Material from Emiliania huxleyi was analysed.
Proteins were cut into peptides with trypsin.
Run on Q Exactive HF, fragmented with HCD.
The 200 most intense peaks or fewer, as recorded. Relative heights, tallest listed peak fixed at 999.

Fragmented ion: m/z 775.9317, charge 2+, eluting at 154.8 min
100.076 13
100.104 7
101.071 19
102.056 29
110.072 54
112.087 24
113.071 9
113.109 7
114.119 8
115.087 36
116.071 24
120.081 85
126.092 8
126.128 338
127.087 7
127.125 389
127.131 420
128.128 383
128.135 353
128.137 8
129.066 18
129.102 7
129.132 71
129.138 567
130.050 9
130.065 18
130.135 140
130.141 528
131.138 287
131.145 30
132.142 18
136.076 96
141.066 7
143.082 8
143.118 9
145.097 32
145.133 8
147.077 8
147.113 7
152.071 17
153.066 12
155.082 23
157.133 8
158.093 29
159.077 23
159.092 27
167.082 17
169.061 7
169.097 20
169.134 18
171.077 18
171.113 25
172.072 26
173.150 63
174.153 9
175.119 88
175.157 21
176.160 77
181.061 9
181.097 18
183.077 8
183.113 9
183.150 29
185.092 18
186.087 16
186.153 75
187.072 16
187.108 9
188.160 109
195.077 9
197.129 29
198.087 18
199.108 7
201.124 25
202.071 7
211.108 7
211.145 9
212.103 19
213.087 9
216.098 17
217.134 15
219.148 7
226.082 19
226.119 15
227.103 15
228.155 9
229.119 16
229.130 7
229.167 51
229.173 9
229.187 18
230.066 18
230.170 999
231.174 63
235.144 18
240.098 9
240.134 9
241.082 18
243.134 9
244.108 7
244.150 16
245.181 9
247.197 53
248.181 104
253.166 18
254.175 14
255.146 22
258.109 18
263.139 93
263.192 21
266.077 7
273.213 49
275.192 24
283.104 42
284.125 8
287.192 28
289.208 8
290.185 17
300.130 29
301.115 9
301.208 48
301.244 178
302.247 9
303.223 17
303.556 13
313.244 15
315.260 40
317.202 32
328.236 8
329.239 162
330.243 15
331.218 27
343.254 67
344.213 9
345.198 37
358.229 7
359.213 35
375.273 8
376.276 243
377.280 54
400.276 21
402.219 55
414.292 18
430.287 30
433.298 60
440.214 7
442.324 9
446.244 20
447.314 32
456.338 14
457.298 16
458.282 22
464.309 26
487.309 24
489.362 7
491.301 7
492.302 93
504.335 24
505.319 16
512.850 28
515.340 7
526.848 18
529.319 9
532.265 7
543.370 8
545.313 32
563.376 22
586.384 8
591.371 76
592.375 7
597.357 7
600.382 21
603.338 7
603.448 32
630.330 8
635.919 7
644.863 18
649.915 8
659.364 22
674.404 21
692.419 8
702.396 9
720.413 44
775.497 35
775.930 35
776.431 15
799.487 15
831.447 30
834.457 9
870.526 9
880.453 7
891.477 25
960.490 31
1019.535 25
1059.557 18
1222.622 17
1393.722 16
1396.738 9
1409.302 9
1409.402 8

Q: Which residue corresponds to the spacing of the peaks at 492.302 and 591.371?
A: It works out to 99.069, which fits valine (V) (residue mass 99.068).

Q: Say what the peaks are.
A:
y2 +PF	263.139
y7	831.447
y8 +E	960.490
y9 +V	1059.557
y10 +Y	1222.622
b1 +[+229.1629]-V	329.239
b2 +Y	492.302
b3 +V	591.371
b4 +E	720.413
b5 +N	834.457
b6 +G	891.477
b7 +Q	1019.535
b9++ +LR	644.863
b4-H2O	702.396
a1	301.244
a2	464.309
a3	563.376
a4	692.419
precursor++	775.930
int(ENG-H2O)	283.104
int(NGQ)	300.130
int(ENG)	301.115
immonium Q	101.071
immonium E	102.056
immonium R-NH3	112.087
immonium F	120.081
immonium Y	136.076
whole tag	230.170
reporter ion	126.128
reporter ion	127.125
reporter ion	127.131
reporter ion	128.128
reporter ion	128.135
reporter ion	128.137
reporter ion	129.132
reporter ion	129.138
reporter ion	130.135
reporter ion	130.141
reporter ion	131.138
reporter ion	131.145
reporter ion M+1	132.142
whole tag M+1	231.174
a1 M+1	302.247
b1 M+1	330.243
b3 M+1	592.375
precursor++ M+1	776.431

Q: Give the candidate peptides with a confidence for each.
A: [+229.1629]-VYVENGQLRPF (prob. 99%)